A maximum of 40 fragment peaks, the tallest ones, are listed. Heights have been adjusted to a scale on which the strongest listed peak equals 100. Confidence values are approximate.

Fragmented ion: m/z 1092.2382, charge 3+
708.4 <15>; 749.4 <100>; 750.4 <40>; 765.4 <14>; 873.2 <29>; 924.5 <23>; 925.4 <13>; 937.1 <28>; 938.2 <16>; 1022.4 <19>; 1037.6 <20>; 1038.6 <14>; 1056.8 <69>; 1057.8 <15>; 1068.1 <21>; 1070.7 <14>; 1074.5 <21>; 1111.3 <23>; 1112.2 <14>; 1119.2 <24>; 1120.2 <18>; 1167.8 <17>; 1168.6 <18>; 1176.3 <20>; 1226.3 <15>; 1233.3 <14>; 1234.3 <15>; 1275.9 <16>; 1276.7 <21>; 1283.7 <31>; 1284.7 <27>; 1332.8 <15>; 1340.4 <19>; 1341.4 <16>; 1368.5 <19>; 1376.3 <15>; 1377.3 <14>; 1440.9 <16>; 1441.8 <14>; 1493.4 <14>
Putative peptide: no confident match

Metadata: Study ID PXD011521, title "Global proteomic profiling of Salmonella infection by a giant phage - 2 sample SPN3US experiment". The digesting enzyme was trypsin. MS instrument: LTQ Orbitrap Velos. Fragment tolerance: 0.5 m/z.